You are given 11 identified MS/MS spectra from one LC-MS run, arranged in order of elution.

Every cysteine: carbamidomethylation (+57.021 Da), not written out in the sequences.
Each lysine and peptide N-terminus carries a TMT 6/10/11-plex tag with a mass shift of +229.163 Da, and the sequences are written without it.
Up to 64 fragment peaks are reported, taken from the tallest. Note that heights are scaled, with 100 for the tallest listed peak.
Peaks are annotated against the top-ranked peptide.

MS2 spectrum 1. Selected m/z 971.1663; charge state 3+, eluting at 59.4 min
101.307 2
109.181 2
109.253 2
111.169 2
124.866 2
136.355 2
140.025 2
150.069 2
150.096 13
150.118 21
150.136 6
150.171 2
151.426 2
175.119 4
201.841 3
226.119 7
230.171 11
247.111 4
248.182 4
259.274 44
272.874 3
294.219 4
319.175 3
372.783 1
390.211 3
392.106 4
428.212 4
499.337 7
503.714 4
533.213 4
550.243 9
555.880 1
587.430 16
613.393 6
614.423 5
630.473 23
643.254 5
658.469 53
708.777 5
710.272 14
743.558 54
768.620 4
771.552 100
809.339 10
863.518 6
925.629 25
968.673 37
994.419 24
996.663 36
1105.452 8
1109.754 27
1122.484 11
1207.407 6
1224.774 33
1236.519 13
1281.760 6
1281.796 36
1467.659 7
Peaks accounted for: [(175.119, "y1"), (226.119, "int PGA"), (230.171, "intact tag"), (247.111, "int VM[Oxidation]"), (294.219, "b1^2+"), (319.175, "y3"), (390.211, "y4"), (392.106, "int CCA"), (533.213, "y5-17"), (550.243, "y5"), (587.430, "b1"), (630.473, "a2"), (658.469, "b2"), (710.272, "y6"), (743.558, "a3"), (771.552, "b3"), (809.339, "y7"), (925.629, "b5"), (968.673, "a6"), (994.419, "y9"), (996.663, "b6"), (1105.452, "y10-17"), (1109.754, "b7"), (1122.484, "y10"), (1224.774, "b8"), (1236.519, "y11"), (1281.796, "b9")]
Proposed peptide: KAIPGALN[Deamidated]GVM[Oxidation]FNQGQVCCAGSR via the M+1 peak
Chance of being right: 90%
Calculated mass: 2909.4716 Da
Protein match: Putative aldehyde dehydrogenase DhaS (dhaS, O34660)
Protein positions: 283-305
Observed mass: 2910.477 Da (M+1 peak)

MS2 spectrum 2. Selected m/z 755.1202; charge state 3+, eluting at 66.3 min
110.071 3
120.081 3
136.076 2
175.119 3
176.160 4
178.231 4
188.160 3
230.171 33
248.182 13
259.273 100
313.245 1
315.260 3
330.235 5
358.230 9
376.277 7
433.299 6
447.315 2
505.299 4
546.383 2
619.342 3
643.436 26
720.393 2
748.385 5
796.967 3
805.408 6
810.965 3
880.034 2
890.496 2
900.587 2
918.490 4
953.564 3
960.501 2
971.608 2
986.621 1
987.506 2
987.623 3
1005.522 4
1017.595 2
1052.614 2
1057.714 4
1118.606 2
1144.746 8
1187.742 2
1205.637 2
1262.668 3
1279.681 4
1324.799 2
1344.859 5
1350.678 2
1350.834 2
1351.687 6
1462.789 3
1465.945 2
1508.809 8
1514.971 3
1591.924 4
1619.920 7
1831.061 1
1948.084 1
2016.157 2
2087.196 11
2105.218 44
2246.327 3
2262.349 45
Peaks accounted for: [(120.081, "immonium F"), (230.171, "intact tag"), (330.235, "a1"), (358.230, "b1"), (376.277, "y1"), (433.299, "y2"), (505.299, "b2"), (546.383, "y3"), (619.342, "b3"), (643.436, "y4"), (720.393, "a4"), (748.385, "b4"), (805.408, "b5"), (890.496, "a6"), (918.490, "b6"), (987.506, "b7-18"), (1005.522, "b7"), (1057.714, "y6"), (1118.606, "b8"), (1144.746, "y7"), (1205.637, "b9"), (1262.668, "b10"), (1344.859, "y9"), (1514.971, "y11"), (1591.924, "a11"), (1619.920, "b11"), (2262.349, "prec")]
Proposed peptide: QFNEGLSLSGKPLGK via the M+1 peak
Chance of being right: 99%
Calculated mass: 2261.3352 Da
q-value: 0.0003
Protein match: Bifunctional homocysteine S-methyltransferase/5,10-methylenetetrahydrofolate reductase (yitJ, O06745)
Protein positions: 441-455
Observed mass: 2262.339 Da (M+1 peak)

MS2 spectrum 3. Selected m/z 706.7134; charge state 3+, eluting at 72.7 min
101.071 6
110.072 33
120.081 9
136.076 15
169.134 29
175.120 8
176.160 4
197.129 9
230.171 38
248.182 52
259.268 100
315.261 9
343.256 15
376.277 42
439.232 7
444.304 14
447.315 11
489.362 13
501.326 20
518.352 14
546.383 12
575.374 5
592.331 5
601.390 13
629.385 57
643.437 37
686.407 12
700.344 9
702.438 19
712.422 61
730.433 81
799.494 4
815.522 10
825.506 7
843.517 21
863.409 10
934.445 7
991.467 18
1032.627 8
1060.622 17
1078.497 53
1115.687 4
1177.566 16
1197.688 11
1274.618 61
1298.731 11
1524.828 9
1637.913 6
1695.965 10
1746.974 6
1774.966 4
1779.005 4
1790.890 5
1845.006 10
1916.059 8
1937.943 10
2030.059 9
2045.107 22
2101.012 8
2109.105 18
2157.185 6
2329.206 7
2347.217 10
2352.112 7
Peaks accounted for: [(101.071, "immonium Q"), (120.081, "immonium F"), (136.076, "immonium Y"), (169.134, "int PV-28"), (175.120, "y1"), (197.129, "int PV"), (230.171, "intact tag"), (315.261, "a1"), (343.256, "b1"), (439.232, "y3"), (444.304, "b2"), (501.326, "b3"), (601.390, "a4"), (629.385, "b4"), (700.344, "y5"), (702.438, "a5"), (712.422, "b5-18"), (730.433, "b5"), (815.522, "a6"), (825.506, "b6-18"), (843.517, "b6"), (863.409, "y6"), (934.445, "y7"), (991.467, "y8"), (1078.497, "y9"), (1177.566, "y10"), (1274.618, "y11")]
Proposed peptide: ITGQTIPVSGAYFNYTR via the M+1 peak
Chance of being right: 99%
Calculated mass: 2116.1156 Da
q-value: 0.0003
Protein match: Putative aldehyde dehydrogenase DhaS (dhaS, O34660)
Protein positions: 138-154
Observed mass: 2117.118 Da (M+1 peak)

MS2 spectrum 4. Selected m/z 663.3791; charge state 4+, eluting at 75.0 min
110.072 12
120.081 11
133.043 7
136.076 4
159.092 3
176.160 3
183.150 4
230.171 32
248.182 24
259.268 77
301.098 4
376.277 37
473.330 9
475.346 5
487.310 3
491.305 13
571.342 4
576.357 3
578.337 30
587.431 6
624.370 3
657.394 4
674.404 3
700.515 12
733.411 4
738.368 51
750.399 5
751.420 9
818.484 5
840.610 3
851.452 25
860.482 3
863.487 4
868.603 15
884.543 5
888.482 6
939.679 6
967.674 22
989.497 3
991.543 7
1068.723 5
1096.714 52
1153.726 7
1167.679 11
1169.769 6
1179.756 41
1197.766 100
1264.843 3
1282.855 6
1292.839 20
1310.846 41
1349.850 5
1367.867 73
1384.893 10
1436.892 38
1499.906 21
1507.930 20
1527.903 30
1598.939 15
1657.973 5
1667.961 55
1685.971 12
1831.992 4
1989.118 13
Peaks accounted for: [(133.043, "immonium C(cam)"), (230.171, "intact tag"), (376.277, "y1"), (491.305, "y2"), (578.337, "y3"), (587.431, "b1"), (700.515, "b2"), (738.368, "y4"), (840.610, "a4"), (851.452, "y5"), (868.603, "b4"), (939.679, "a5"), (967.674, "b5"), (1068.723, "a6"), (1096.714, "b6"), (1169.769, "a7"), (1179.756, "b7-18"), (1197.766, "b7"), (1282.855, "a8"), (1292.839, "b8-18"), (1310.846, "b8"), (1349.850, "b9-18"), (1367.867, "b9"), (1499.906, "a10"), (1527.903, "b10"), (1598.939, "b11"), (1657.973, "a12"), (1667.961, "b12-18"), (1685.971, "b12")]
Proposed peptide: KLPAVETLGCASIICSDK via the M+1 peak
Chance of being right: 99%
Calculated mass: 2648.4850 Da
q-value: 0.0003
Protein match: Calcium-transporting ATPase (yloB, O34431)
Protein positions: 310-327
Observed mass: 2649.487 Da (M+1 peak)

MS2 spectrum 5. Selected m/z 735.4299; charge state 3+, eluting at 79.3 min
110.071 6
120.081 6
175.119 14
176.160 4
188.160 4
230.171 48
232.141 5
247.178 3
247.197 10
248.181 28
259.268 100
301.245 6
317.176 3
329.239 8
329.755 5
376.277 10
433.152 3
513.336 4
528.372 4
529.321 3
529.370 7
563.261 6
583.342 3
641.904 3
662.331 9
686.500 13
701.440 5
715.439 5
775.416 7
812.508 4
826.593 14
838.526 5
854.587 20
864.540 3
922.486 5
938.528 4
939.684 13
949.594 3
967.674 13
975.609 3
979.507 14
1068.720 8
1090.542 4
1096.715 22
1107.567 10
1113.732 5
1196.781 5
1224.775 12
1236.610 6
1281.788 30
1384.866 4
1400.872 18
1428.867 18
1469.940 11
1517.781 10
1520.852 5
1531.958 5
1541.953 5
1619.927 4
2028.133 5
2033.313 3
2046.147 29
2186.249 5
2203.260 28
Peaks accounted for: [(120.081, "immonium F"), (175.119, "y1"), (230.171, "intact tag"), (301.245, "a1"), (329.239, "b1"), (433.152, "y3-17"), (563.261, "y4"), (662.331, "y5"), (686.500, "b2"), (775.416, "y6"), (826.593, "a4"), (854.587, "b4"), (922.486, "y7"), (939.684, "a5"), (967.674, "b5"), (979.507, "y8"), (1068.720, "a6"), (1090.542, "y9-17"), (1096.715, "b6"), (1107.567, "y9"), (1196.781, "a7"), (1224.775, "b7"), (1236.610, "y10"), (1281.788, "b8"), (1400.872, "a9"), (1428.867, "b9"), (1517.781, "y13"), (1541.953, "b10")]
Proposed peptide: VKPALEQGFIVLCDR via the M+1 peak
Chance of being right: 99%
Calculated mass: 2202.2600 Da
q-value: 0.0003
Protein match: Thymidylate kinase (tmk, P37537)
Protein positions: 82-96
Observed mass: 2203.268 Da (M+1 peak)

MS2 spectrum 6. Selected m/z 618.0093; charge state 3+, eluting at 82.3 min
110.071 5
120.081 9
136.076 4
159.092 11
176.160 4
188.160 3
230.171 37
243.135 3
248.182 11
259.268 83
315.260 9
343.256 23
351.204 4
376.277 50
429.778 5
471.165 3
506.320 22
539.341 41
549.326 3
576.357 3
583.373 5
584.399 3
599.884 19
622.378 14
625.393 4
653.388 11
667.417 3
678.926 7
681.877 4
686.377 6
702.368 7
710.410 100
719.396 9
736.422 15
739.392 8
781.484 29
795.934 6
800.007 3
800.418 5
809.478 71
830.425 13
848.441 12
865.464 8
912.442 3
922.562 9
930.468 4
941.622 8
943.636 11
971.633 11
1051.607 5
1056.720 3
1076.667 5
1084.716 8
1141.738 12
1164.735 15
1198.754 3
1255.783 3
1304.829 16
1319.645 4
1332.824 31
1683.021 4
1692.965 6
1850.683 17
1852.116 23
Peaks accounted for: [(120.081, "immonium F"), (136.076, "immonium Y"), (230.171, "intact tag"), (243.135, "int IE"), (315.260, "a1"), (343.256, "b1"), (376.277, "y1"), (506.320, "b2"), (539.341, "y2"), (622.378, "y3-64"), (625.393, "a3"), (653.388, "b3"), (686.377, "y3"), (710.410, "b4"), (736.422, "y4-64"), (781.484, "a5"), (800.418, "y4"), (809.478, "b5"), (865.464, "y5-64"), (912.442, "y5-17"), (922.562, "b6"), (1051.607, "b7")]
Proposed peptide: LYFGVIENM[Oxidation]YK via the M+1 peak
Chance of being right: 99%
Calculated mass: 1850.0054 Da
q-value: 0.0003
Protein match: Uncharacterized zinc protease YmfH (ymfH, O31766)
Protein positions: 155-165
Observed mass: 1851.006 Da (M+1 peak)

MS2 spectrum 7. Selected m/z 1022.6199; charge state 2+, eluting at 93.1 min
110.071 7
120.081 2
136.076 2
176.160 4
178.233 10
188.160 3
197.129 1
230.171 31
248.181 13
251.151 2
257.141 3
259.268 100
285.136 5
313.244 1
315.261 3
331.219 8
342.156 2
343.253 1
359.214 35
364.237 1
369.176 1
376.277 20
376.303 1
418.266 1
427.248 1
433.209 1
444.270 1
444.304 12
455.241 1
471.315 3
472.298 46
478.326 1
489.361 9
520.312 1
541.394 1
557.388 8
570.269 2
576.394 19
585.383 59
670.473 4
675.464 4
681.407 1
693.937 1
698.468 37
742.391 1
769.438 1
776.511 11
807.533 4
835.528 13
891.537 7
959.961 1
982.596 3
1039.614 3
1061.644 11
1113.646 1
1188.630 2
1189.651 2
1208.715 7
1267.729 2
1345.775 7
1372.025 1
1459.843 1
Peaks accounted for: [(110.071, "immonium H"), (120.081, "immonium F"), (230.171, "intact tag"), (251.151, "int IH"), (257.141, "int HF-28"), (285.136, "int HF"), (331.219, "a1"), (342.156, "int HFG"), (359.214, "b1"), (364.237, "int LIH"), (376.277, "y1"), (433.209, "int FGID"), (444.304, "a2"), (455.241, "int IHFG"), (472.298, "b2"), (489.361, "y2"), (520.312, "b7^2+"), (557.388, "a3"), (576.394, "y3"), (585.383, "b3"), (670.473, "a4"), (675.464, "y4"), (698.468, "b4"), (776.511, "y5"), (807.533, "a5"), (835.528, "b5"), (891.537, "y6"), (982.596, "b6"), (1039.614, "b7"), (1061.644, "y8"), (1208.715, "y9"), (1267.729, "b9"), (1345.775, "y10")]
Proposed peptide: EILIHFGIDTVSLK via the M+1 peak
Chance of being right: 99%
Calculated mass: 2042.2182 Da
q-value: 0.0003
Protein match: PTS system glucose-specific EIICBA component (ptsG, P20166)
Protein positions: 616-629
Observed mass: 2043.225 Da (M+1 peak)

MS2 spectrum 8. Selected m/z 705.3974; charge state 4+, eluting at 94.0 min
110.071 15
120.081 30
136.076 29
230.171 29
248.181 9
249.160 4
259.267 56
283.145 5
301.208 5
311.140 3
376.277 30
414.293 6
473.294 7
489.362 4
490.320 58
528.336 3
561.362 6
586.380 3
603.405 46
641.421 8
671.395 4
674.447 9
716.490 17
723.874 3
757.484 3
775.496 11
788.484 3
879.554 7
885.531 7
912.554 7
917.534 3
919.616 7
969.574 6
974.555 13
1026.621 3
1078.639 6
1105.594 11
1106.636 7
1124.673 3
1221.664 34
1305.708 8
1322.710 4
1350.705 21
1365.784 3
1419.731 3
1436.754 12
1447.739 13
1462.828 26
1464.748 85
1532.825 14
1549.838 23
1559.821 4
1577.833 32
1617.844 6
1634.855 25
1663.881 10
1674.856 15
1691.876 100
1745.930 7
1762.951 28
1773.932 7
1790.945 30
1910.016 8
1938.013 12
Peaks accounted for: [(110.071, "immonium H"), (120.081, "immonium F"), (136.076, "immonium Y"), (230.171, "intact tag"), (283.145, "int FY-28"), (301.208, "b1"), (311.140, "int FY"), (376.277, "y1"), (414.293, "b2"), (473.294, "y2-17"), (490.320, "y2"), (561.362, "b3"), (586.380, "y3-17"), (603.405, "y3"), (674.447, "b4"), (716.490, "y4"), (723.874, "b11-18^2+"), (757.484, "b5-18"), (775.496, "b5"), (879.554, "y5"), (912.554, "b6"), (969.574, "b7"), (1026.621, "y6"), (1078.639, "a8"), (1106.636, "b8"), (1221.664, "b9"), (1322.710, "a10"), (1350.705, "b10"), (1436.754, "a11"), (1464.748, "b11"), (1549.838, "a12"), (1559.821, "b12-18"), (1577.833, "b12"), (1634.855, "b13"), (1663.881, "a14"), (1674.856, "b14-17"), (1691.876, "b14"), (1762.951, "a15"), (1773.932, "b15-17"), (1790.945, "b15"), (1910.016, "a16"), (1938.013, "b16")]
Proposed peptide: AIFLTHGHDENIGGVFYLLNK via the M+2 peak
Chance of being right: 99%
Calculated mass: 2815.5427 Da
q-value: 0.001
Protein match: Ribonuclease J2 (rnjB, O31760)
Protein positions: 69-89
Observed mass: 2817.560 Da (M+2 peak)

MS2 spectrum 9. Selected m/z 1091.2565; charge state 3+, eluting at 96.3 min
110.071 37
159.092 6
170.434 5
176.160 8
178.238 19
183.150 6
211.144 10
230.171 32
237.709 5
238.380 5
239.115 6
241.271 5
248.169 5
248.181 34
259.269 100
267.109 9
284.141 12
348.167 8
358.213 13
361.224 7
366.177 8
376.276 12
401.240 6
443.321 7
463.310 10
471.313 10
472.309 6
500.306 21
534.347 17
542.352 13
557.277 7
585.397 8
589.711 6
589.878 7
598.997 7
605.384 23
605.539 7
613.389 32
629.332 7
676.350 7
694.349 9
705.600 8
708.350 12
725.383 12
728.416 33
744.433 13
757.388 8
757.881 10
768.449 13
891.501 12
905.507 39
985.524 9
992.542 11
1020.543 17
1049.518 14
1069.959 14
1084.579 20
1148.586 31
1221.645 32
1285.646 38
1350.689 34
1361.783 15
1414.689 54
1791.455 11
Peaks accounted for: [(110.071, "immonium H"), (159.092, "immonium W"), (183.150, "int IP-28"), (211.144, "int IP"), (230.171, "intact tag"), (239.115, "int HE-28"), (267.109, "int HE"), (284.141, "int PW"), (348.167, "int VHE-18"), (358.213, "int PLF"), (366.177, "int VHE"), (376.276, "y1"), (401.240, "b2"), (463.310, "y2"), (472.309, "a3"), (500.306, "b3"), (534.347, "y3"), (585.397, "a4"), (605.384, "y4"), (613.389, "b4"), (728.416, "b5"), (757.388, "b12^2+"), (768.449, "y5"), (905.507, "y6"), (985.524, "b8-64"), (1049.518, "b8"), (1148.586, "b9"), (1221.645, "b10-64"), (1285.646, "b10"), (1350.689, "b11-64"), (1361.783, "y10"), (1414.689, "b11")]
Proposed peptide: GNVIN[Deamidated]M[Oxidation]SSVHEVIPWPLFVHYAASK via the M+1 peak
Chance of being right: 90%
Calculated mass: 3269.7313 Da
Protein match: Glucose 1-dehydrogenase (gdh, P12310)
Protein positions: 138-162
Observed mass: 3270.748 Da (M+1 peak)

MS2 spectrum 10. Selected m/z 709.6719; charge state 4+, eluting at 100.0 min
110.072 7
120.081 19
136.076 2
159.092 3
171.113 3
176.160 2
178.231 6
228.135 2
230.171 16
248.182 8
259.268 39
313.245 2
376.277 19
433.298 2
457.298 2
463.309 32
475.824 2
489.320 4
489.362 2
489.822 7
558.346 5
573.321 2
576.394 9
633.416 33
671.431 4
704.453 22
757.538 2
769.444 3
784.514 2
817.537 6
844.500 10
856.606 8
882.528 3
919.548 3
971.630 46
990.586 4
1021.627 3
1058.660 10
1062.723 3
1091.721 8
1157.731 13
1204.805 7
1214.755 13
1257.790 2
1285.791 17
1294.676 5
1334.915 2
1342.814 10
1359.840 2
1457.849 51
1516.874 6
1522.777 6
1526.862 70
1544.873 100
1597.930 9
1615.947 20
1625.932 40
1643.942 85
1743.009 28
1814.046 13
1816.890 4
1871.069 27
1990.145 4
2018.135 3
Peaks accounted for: [(120.081, "immonium F"), (171.113, "int VA"), (228.135, "int VGA"), (230.171, "intact tag"), (376.277, "y1"), (463.309, "y2"), (576.394, "y3"), (633.416, "y4"), (704.453, "y5"), (757.538, "b3"), (817.537, "y6"), (856.606, "b4"), (971.630, "b5"), (1021.627, "y8"), (1058.660, "b6"), (1157.731, "b7"), (1214.755, "b8"), (1257.790, "a9"), (1285.791, "b9"), (1342.814, "b10"), (1457.849, "b11"), (1516.874, "a12"), (1526.862, "b12-18"), (1544.873, "b12"), (1615.947, "a13"), (1625.932, "b13-18"), (1643.942, "b13"), (1743.009, "b14"), (1814.046, "b15"), (1871.069, "b16"), (1990.145, "a17"), (2018.135, "b17")]
Proposed peptide: GKLVN[Deamidated]SVGAGDSVVAGFLAGISK via the M+1 peak
Chance of being right: 90%
Calculated mass: 2833.6522 Da
Protein match: 1-phosphofructokinase (fruK, O31714)
Protein positions: 239-261
Observed mass: 2834.658 Da (M+1 peak)

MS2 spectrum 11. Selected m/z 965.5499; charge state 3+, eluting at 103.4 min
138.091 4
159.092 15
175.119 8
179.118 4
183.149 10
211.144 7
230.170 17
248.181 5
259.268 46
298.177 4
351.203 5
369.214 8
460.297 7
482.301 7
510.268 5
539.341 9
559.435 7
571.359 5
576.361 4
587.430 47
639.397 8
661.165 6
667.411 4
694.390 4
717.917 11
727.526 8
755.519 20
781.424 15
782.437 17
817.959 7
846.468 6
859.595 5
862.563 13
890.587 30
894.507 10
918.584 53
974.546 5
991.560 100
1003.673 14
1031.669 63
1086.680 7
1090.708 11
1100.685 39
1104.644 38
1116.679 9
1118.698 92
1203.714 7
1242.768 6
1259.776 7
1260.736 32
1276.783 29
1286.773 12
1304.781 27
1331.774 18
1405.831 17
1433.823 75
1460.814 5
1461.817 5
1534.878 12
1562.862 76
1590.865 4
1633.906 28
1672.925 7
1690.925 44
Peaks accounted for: [(159.092, "immonium W"), (175.119, "y1"), (183.149, "int LP-28"), (211.144, "int LP"), (230.170, "intact tag"), (298.177, "int PLS"), (369.214, "int PLSA"), (482.301, "int PLSAL"), (510.268, "y4"), (559.435, "a1"), (587.430, "b1"), (694.390, "y6"), (727.526, "a3"), (755.519, "b3"), (781.424, "y7"), (890.587, "a4"), (894.507, "y8"), (918.584, "b4"), (991.560, "y9"), (1003.673, "a5"), (1031.669, "b5"), (1090.708, "a6"), (1100.685, "b6-18"), (1104.644, "y10"), (1118.698, "b6"), (1203.714, "y11"), (1260.736, "y12"), (1276.783, "a7"), (1286.773, "b7-18"), (1304.781, "b7"), (1331.774, "y13"), (1405.831, "a8"), (1433.823, "b8"), (1460.814, "y14"), (1461.817, "y14 13C"), (1534.878, "a9"), (1562.862, "b9"), (1633.906, "b10"), (1672.925, "b11-18"), (1690.925, "b11")]
Proposed peptide: KPAYLSWEEAGVLPLSALTAYR via the M+1 peak
Chance of being right: 99%
Calculated mass: 2892.6155 Da
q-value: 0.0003
Protein match: Uncharacterized zinc-type alcohol dehydrogenase-like protein YogA (yogA, O35017)
Protein positions: 126-147
Observed mass: 2893.628 Da (M+1 peak)

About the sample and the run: The biological source of the sample is Bacillus subtilis PY79. Digested with trypsin. Instrument used: Orbitrap Fusion.